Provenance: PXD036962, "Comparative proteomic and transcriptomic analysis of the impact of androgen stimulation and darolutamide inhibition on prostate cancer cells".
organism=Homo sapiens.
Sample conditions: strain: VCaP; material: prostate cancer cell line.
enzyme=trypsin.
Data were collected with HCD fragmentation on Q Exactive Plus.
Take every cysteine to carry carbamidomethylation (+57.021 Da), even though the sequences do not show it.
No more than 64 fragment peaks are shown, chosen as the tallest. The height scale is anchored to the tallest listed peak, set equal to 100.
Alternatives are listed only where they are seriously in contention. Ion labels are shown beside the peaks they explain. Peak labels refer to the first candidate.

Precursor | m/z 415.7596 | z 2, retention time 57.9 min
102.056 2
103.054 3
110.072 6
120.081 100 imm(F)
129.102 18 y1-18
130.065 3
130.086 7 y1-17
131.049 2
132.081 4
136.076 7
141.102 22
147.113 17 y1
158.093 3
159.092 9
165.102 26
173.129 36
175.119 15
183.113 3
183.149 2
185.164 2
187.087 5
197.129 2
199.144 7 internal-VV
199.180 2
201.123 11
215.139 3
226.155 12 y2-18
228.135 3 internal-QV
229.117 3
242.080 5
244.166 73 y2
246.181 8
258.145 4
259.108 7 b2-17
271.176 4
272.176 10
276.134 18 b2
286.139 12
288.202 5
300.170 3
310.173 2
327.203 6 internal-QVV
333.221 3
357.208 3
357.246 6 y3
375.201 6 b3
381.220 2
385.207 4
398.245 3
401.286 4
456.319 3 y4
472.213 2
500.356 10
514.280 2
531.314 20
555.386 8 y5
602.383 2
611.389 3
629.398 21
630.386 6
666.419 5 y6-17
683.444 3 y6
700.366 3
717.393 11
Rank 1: FQVVIPK (very strong, 99%)
Chemical formula: C41H67N9O9
Monoisotopic mass: 829.5062 Da
Error: -1.8 ppm
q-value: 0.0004
Taxon: Homo sapiens